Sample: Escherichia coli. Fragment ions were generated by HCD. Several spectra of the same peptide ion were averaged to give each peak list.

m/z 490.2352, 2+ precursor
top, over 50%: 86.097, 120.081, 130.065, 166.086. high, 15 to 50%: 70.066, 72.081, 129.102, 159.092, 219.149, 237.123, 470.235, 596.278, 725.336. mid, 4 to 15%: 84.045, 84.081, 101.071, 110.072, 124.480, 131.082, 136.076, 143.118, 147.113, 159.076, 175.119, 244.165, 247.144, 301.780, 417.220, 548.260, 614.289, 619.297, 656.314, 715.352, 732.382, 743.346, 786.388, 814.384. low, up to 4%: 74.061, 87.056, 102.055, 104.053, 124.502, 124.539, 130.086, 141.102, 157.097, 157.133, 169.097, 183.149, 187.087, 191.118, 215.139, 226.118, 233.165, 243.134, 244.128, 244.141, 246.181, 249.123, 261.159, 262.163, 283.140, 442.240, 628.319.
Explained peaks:
ion	m/z
y1 +F	166.09
y2 +A	237.12
b2 +RS	244.14
b4 +PE	470.24
b5 +W	656.31
b6 +S	743.35
b7 +A	814.38
b6-18	725.34
a4	442.24
a5	628.32
a6	715.35
a7	786.39
internal-SA-28	131.08
internal-SA	159.08
Imm-P	70.07
Imm-E-18	84.05
Imm-E	102.06
Imm-F	120.08
Imm-W	159.09
Sequence: RSPEWSAF
Conf.: confident, 99%
Modified residues: none; Theoretical neutral mass: 978.4559 Da; Bond coverage: 5 of 7; Species: Escherichia coli